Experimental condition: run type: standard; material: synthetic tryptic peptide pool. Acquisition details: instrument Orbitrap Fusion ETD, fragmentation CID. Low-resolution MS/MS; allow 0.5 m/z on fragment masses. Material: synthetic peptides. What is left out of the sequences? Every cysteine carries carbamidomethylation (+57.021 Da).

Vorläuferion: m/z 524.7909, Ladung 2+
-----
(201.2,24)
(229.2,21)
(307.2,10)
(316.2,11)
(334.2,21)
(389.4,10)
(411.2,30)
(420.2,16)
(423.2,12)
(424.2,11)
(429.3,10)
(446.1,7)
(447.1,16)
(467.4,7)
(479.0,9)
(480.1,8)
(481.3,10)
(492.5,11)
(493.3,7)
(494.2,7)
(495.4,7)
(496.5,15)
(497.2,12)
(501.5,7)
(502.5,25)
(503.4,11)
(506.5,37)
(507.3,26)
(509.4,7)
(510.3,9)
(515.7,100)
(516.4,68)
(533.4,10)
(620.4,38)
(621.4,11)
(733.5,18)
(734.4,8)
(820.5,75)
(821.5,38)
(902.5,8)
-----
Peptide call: DLSLSIICK - 0.99
Mods: only the fixed ones | Formula: C45H81N11O15S | Share of listed intensity explained: 55% | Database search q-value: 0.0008 | Neutral mass: 1047.567 Da | Stretches of unproven order: none
Fragment assignments: 515.7 (precursor-H2O++), 820.5 (y7), 821.5 (y7 M+1), 620.4 (y5), 411.2 (y7++ or b4-H2O), 201.2 (a2), 229.2 (b2), 733.5 (y6), 420.2 (y3), 316.2 (b3), 621.4 (y5 M+1), 533.4 (y4), 307.2 (y2), 429.3 (b4), 902.5 (b8), 734.4 (y6 M+1), 467.4 (y8++)